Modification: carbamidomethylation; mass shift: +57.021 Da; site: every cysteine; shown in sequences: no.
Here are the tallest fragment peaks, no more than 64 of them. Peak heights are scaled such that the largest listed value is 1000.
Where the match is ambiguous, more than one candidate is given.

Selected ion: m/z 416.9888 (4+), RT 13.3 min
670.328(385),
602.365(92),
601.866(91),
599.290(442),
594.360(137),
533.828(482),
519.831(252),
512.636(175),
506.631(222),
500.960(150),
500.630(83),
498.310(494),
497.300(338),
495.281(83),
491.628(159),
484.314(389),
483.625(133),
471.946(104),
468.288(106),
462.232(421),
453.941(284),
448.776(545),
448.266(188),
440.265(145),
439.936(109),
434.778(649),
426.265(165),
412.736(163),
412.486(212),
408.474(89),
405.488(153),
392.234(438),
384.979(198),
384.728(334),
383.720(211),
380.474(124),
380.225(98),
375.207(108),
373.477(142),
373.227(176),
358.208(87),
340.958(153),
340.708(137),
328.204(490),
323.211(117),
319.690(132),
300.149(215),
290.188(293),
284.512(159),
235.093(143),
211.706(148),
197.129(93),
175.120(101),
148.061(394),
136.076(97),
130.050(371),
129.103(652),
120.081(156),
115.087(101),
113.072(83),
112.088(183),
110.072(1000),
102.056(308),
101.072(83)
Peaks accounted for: 110.072 is immonium H; 448.776 is b_7^2; 498.310 is b_8^2; 328.204 is b_5^2; 533.828 is b_9^2; 599.290 is y_5; 392.234 is b_6^2; 462.232 is y_4; 148.061 is y_1; 670.328 is y_6; 130.050 is y_1-H2O; 102.056 is immonium E; 453.941 is b_11^3; 506.631 is b_13^3; 300.149 is y_5^2; 412.486 is p-H2O^4; 383.720 is b_6-NH3^2; 112.088 is immonium R-NH3; 412.736 is p-NH3^4; 440.265 is b_7-NH3^2; 235.093 is y_2; 319.690 is b_5-NH3^2; 101.072 is immonium Q
Putative peptide: KVRRDQLVAHRASE - 0.99
Mods: none; Error: +1.8 ppm; Intensity explained: 52%; Backbone bonds with an ion: 9 of 13; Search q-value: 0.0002; From protein: C2H2-type domain-containing protein (BOX15_Mlig019820g1, A0A267DVS6)

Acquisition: Taxon: Macrostomum lignano. Recorded for this sample: strain: DV1; material: tail tissue; extract: deglycosylated. Digestion protease: Lys-N. Fragment spectra were generated by HCD and measured on Q Exactive.